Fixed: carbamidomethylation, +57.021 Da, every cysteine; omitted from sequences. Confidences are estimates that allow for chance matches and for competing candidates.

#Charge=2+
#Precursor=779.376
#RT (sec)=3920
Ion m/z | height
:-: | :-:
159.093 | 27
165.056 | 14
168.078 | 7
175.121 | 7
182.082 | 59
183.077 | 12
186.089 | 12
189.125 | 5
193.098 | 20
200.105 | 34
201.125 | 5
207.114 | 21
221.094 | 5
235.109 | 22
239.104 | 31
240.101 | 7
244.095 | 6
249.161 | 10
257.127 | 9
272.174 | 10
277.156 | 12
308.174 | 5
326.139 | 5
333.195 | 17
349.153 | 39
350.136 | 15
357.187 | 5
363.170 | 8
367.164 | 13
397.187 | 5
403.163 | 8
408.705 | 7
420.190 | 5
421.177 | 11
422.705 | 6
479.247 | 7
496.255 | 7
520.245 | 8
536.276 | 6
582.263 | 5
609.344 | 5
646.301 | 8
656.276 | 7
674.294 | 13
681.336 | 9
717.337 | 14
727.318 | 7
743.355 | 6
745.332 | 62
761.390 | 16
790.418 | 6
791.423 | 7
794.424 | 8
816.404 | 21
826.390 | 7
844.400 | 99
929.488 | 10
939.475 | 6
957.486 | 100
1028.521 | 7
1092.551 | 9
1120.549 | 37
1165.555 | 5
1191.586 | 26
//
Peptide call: YGQSTHAVIYAQGY (prob. 99%)
Modifications: none
Chemical formula: C71H100N18O22
Calculated mass: 1556.7260 Da
Intensity explained: 76%
Bonds covered: 10 of 13
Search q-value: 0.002
Termini: one end was not made by the enzyme
Order not shown by the fragments: Y1-G2, S4-H6
Identified fragments:
182.082: y1
186.089: internal GQ
193.098: a2
200.105: internal AQ
207.114: internal YA-28
221.094: b2
235.109: internal YA
239.104: y2
249.161: internal IY-28
257.127: internal AQG
277.156: internal IY
308.174: internal HAV
349.153: b3
350.136: y3-17
363.170: internal YAQ
367.164: y3
397.187: internal STHA
420.190: y4-18
421.177: y4-17
422.705: b8^2+
479.247: b9^2+
646.301: a6
674.294: b6
717.337: a7
727.318: b7-18
745.332: b7
816.404: a8
826.390: b8-18
844.400: b8
929.488: a9
939.475: b9-18
957.486: b9
1092.551: a10
1120.549: b10
1191.586: b11

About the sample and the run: Species: Bombyx mori. Experimental condition: material: whole animal; time: egg, freshly laid (white); stage: egg. The peptides come from proteins digested with trypsin. Fragment spectra were generated by HCD and measured on Orbitrap Exploris 480.